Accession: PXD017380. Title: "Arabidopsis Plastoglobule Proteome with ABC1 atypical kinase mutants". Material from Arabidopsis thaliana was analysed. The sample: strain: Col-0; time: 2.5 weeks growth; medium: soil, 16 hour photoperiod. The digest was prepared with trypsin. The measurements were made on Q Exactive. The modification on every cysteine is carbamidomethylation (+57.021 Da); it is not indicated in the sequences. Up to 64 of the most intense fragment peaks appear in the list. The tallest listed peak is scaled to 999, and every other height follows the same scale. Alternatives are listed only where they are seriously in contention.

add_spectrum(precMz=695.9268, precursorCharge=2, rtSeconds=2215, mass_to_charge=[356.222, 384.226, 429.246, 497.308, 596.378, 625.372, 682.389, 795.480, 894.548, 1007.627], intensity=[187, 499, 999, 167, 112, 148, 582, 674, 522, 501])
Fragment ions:
429.246 y4
625.372 y6 +PV
682.389 y7 +G
795.480 y8 +I
894.548 y9 +V
1007.627 y10 +L
384.226 b3 +K(+27.99)NI
497.308 b4 +L
596.378 b5 +V
Proposed peptides:
1. K(+27.99)NILVIGPVPGQK | more likely than not, 75%
2. (+27.99)-KNILVIGPVPGQK | less likely, 15%
Neutral mass: 1389.839 Da